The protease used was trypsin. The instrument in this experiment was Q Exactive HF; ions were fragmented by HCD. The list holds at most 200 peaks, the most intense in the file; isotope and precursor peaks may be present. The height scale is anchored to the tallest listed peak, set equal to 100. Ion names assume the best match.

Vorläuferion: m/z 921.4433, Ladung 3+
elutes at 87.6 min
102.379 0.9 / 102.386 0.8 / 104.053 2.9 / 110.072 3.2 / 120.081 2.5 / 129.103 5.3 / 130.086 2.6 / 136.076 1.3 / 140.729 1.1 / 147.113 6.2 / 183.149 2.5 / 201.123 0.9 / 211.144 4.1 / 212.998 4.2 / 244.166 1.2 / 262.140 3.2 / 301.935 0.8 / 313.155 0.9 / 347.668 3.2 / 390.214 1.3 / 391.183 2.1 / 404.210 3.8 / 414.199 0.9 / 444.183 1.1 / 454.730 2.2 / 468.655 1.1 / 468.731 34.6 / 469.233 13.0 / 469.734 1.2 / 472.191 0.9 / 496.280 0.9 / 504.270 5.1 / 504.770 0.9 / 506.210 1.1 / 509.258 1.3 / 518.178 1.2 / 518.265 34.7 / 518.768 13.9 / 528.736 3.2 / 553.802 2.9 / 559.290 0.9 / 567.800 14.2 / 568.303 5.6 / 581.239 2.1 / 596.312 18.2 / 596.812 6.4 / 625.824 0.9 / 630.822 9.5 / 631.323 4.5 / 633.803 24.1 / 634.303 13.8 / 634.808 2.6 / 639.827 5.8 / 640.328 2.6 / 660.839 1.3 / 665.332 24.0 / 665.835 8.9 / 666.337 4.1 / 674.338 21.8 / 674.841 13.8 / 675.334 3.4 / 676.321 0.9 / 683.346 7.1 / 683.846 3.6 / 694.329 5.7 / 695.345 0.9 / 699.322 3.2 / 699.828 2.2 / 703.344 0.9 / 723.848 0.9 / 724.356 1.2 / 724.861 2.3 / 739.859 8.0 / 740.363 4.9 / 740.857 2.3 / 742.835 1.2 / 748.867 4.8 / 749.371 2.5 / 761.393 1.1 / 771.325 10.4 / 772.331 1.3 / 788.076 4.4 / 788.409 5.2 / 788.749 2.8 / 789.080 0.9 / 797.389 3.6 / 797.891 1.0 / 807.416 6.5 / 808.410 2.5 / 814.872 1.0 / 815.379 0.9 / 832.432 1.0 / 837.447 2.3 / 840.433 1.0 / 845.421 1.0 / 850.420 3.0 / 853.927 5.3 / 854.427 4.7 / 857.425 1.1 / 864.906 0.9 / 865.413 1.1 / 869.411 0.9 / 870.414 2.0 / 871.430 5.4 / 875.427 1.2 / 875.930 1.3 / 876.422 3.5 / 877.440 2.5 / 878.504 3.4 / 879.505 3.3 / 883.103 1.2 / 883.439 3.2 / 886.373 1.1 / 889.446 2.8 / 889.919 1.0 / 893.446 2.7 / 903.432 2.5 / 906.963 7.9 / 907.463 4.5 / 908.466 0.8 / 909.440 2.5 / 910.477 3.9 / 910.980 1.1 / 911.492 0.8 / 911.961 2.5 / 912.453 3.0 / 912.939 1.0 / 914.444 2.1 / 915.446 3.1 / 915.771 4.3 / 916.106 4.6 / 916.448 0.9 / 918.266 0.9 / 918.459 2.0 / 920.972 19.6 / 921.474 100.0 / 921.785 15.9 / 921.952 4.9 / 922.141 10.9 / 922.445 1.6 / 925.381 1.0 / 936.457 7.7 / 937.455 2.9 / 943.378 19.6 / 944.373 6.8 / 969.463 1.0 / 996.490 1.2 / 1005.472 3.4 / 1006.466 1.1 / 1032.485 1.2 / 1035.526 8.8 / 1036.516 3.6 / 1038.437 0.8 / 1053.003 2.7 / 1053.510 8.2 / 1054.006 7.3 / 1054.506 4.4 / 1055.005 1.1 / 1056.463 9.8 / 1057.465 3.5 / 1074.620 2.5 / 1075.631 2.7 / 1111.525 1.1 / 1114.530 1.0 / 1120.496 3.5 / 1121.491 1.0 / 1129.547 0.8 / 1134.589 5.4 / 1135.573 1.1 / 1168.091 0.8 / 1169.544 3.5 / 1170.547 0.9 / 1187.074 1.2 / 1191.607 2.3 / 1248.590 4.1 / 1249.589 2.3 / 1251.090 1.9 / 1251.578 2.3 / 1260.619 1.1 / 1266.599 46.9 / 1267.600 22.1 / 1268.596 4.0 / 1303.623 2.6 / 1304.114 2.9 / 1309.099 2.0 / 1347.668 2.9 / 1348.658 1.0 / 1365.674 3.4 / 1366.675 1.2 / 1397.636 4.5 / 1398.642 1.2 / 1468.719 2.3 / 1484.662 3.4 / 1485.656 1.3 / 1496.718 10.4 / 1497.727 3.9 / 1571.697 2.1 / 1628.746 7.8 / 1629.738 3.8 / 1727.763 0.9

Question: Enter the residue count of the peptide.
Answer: 25 residues in total.

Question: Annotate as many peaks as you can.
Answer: 104.053 = imm. M, 110.072 = imm. H, 129.103 = y1-18, 130.086 = y1-17, 147.113 = y1, 183.149 = internal PL-28, 211.144 = internal PL, 262.140 = y2, 347.668 = b6^2+, 391.183 = y3, 404.210 = b7^2+, 444.183 = b4, 468.731 = b8^2+, 469.233 = b8^2+ isotope, 469.734 = b8^2+ 2nd isotope, 472.191 = y8^2+, 496.280 = internal PLIGD, 506.210 = y4, 509.258 = b9-18^2+, 518.265 = b9^2+, 518.768 = b9^2+ isotope, 528.736 = y9^2+, 559.290 = b10-17^2+, 567.800 = b10^2+, 568.303 = b10^2+ isotope, 581.239 = b5, 596.312 = b11^2+, 596.812 = b11^2+ isotope, 630.822 = b12-18^2+, 631.323 = b12-18^2+ isotope, 633.803 = y11^2+, 634.303 = y11^2+ isotope, 634.808 = y11^2+ 2nd isotope, 639.827 = b12^2+, 640.328 = b12^2+ isotope, 666.337 = a6, 674.338 = b13-18^2+, 674.841 = b13-18^2+ isotope, 676.321 = b6-18, 683.346 = b13^2+, 683.846 = b13^2+ isotope, 694.329 = b6, 699.322 = y12^2+, 699.828 = y12^2+ isotope, 739.859 = b14-18^2+, 740.363 = b14-18^2+ isotope, 742.835 = y13^2+, 748.867 = b14^2+, 749.371 = b14^2+ isotope, 771.325 = y6, 772.331 = y6 isotope, 797.389 = b15^2+, 797.891 = b15^2+ isotope, 807.416 = b7, 814.872 = y15^2+, 815.379 = y15^2+ isotope, 845.421 = b16-17^2+, 853.927 = b16^2+, 854.427 = b16^2+ isotope, 883.103 = y24^3+, 883.439 = y24^3+ isotope, 908.466 = a8, 910.477 = b17^2+, 910.980 = b17^2+ isotope, 915.446 = prec-18^3+, 936.457 = b8, 937.455 = b8 isotope, 943.378 = y8, 944.373 = y8 isotope, 969.463 = y18-18^2+, 996.490 = b19^2+, 1035.526 = b9, 1038.437 = y9-18, 1056.463 = y9, 1057.465 = y9 isotope, 1134.589 = b10, 1169.544 = y10, 1170.547 = y10 isotope, 1191.607 = b11, 1248.590 = y11-18, 1249.589 = y11-18 isotope, 1251.090 = b23^2+, 1260.619 = b12-18, 1266.599 = y11, 1267.600 = y11 isotope, 1268.596 = y11 2nd isotope, 1347.668 = b13-18, 1365.674 = b13, 1366.675 = b13 isotope, 1397.636 = y12, 1398.642 = y12 isotope, 1468.719 = a14, 1484.662 = y13, 1485.656 = y13 isotope, 1496.718 = b14, 1497.727 = b14 isotope, 1571.697 = y14, 1628.746 = y15, 1629.738 = y15 isotope

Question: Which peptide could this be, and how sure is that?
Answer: DGRDHIIEVVGSSMPLIGDHQDEDK
Conf.: 0.99